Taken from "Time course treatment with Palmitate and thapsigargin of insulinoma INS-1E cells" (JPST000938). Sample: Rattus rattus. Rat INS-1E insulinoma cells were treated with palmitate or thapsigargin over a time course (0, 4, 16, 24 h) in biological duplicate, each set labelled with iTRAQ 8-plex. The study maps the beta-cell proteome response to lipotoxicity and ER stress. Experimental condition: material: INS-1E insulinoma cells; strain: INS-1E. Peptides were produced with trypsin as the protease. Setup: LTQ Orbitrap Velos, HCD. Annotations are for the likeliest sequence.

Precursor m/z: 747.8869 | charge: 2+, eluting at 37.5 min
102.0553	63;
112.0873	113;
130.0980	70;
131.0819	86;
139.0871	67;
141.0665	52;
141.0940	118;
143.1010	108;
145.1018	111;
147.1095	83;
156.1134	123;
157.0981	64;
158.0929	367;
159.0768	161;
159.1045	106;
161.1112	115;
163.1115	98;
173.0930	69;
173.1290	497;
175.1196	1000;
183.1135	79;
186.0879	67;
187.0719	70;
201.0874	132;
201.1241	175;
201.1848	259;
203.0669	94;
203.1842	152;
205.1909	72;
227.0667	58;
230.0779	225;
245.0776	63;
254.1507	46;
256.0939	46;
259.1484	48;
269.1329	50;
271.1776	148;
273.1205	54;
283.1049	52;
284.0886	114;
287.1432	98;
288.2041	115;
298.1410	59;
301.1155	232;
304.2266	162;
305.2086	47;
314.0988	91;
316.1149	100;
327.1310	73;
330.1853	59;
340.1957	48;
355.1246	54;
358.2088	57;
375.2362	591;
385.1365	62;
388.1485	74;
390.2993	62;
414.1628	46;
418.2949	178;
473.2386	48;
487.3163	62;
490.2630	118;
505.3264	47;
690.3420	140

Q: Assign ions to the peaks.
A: 175.1196 y1+ +R | 288.2041 y2+ +L | 375.2362 y3+ +S | 490.2630 y4+ +D | 690.3420 y6+ +AE | 418.2949 b1+ +[+304.2054]-L | 505.3264 b2+ +S | 158.0929 y1-NH3+ | 271.1776 y2-NH3+ | 358.2088 y3-NH3+ | 473.2386 y4-NH3+ | 487.3163 b2-H2O+ | 390.2993 a1+ | 273.1205 internal-SAN | 301.1155 internal-AND | 316.1149 internal-DAE | 388.1485 internal-SAND | 102.0553 E immonium | 112.0873 R-NH3 immonium | 305.2086 tag ion

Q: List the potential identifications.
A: [+304.2054]-LSANDAEDSLR, probability 99%

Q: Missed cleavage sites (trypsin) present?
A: There are none.

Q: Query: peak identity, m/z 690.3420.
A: m/z 690.3420 is due to y6+, that is, the last 6 residues (AEDSLR), charge 1+.

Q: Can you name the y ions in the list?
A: y1, y2, y3, y4 and y6.